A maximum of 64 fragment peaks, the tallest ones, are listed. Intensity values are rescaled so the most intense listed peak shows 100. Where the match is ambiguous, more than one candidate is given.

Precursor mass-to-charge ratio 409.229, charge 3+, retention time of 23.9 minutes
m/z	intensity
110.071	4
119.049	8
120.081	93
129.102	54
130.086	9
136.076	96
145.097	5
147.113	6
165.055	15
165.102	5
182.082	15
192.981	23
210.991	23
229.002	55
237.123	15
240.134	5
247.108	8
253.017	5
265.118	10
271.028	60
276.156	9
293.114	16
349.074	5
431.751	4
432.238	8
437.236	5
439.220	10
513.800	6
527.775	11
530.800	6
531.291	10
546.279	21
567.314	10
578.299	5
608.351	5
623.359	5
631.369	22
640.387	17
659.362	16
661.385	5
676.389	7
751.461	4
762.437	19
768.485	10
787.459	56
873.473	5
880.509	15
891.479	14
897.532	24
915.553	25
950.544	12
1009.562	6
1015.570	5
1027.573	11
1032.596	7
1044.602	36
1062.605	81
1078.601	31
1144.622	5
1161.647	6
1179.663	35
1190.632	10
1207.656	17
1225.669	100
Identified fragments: 182.08 y1+ | 439.22 y3+ | 567.31 y4+ | 950.54 y7+ | 1078.60 y8+ | 432.24 b3+ | 546.28 b4+ | 659.36 b5+ | 787.46 b6+ | 915.55 b7+ | 1044.60 b8+ | 293.11 y2-H2O+ | 530.80 y8-H2O++ | 531.29 y8-NH3++ | 1027.57 b8-NH3+ | 513.80 b8-H2O++ | 631.37 a5+ | 1225.67 precursor+ | 120.08 Imm-F | 136.08 Imm-Y
Best match: FQRNIKKEY
ID confidence: near certain, 99%
Other candidates: none in contention
Mods: none; Intensity explained: 48%; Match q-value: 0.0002; Protein: Mismatch repair endonuclease PMS2 (PMS2, P54278); Protein positions: 173-181; Organism: Homo sapiens; Residues the ladder does not order: none

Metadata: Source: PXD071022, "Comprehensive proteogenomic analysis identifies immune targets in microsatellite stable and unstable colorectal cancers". Source organism: Homo sapiens. Recorded for this sample: material: primary tumor tissue (colon); clinical group: colorectal adenocarcinoma; extract: HLA class I peptides (W6/32 immunoprecipitation). Sample preparation did not include digestion with a protease. MS used: Orbitrap Ascend.